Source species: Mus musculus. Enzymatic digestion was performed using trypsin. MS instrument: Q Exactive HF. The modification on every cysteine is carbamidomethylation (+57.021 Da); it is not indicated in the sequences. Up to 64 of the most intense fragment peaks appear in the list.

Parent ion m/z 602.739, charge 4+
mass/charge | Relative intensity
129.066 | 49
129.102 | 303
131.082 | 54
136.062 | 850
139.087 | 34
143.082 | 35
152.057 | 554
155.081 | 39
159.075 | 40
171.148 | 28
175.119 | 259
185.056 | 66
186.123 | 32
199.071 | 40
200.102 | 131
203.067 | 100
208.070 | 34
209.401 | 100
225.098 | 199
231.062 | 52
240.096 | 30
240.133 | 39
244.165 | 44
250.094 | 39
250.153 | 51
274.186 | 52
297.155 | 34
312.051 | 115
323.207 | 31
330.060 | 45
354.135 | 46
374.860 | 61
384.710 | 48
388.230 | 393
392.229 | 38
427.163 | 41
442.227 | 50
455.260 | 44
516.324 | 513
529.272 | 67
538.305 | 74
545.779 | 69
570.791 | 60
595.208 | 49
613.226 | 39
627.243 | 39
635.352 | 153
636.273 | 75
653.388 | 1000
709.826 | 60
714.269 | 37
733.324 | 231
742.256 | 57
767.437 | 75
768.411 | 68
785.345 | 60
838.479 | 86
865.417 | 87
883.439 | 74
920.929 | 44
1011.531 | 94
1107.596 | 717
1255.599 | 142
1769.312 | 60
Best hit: DDSHSAEDS(+79.97)EDEKDDHKNVR
Confidence: moderate
Also possible: DDSHS(+79.97)AEDSEDEKDDHKNVR (very weak); DDS(+79.97)HSAEDSEDEKDDHKNVR (very weak)
Organism: Mus musculus; Observed mass: 2406.927 Da
Peaks accounted for (top candidate): y5 = 653.388; y4 = 516.324; y3 = 388.230; y1 = 175.119; y10 = 1255.599; a2 = 203.067; y8 = 1011.531; y7-H2O = 865.417; y7 = 883.439; y6 = 768.411; y9^2 = 570.791; b7 = 742.256; b2 = 231.062; y2 = 274.186; y4-NH3^2 = 250.153; y7^2 = 442.227; b6-H2O = 595.208; y6^2 = 384.710; b6 = 613.226; b13-H3PO4^2 = 714.269